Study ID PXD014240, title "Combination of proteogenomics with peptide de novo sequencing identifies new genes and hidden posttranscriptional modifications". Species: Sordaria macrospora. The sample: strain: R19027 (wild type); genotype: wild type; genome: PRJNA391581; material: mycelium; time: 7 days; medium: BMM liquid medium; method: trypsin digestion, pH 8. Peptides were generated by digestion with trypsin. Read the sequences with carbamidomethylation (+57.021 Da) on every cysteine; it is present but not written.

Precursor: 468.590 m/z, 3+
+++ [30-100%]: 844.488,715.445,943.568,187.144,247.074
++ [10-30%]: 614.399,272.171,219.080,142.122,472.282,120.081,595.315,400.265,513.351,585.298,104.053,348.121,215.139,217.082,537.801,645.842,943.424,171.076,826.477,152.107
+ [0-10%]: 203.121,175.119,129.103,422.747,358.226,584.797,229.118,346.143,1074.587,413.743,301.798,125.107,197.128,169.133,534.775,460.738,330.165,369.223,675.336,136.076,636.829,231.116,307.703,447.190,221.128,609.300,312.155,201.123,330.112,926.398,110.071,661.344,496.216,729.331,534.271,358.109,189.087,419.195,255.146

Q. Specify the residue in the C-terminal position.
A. Arginine, i.e. R.

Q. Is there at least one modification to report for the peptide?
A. The answer is no.

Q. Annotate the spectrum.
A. y1 +R 175.119, y2 +P 272.171, y3 +K 400.265, y4 +L 513.351, y5 +T 614.399, y5^2 307.703, y6 +T 715.445, y6^2 358.226, y7 +E 844.488, y7^2 422.747, y8^2 +V 472.282, y9 +M 1074.587, y9^2 537.801, y10^2 +D 595.315, y11^2 +T 645.842, b2 +LT 215.139, b3 +D 330.165, y2-NH3 255.146, y7-H2O 826.477, y7-H2O^2 413.743, y11-H2O^2 636.829, b2-H2O 197.128, b3-H2O 312.155, a2 187.144, int. TD-CO 189.087, int. VE-CO 201.123, int. MV-CO 203.121, int. TD 217.082, int. DM-CO 219.080, int. VE 229.118, int. MV 231.116, int. DM 247.074, int. TDM-H2O 330.112, int. DMV 346.143, int. TDM 348.121, int. TDMV 447.190, Imm-M 104.053

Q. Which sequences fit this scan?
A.
1) LTDMVETTLKPR, probability 99%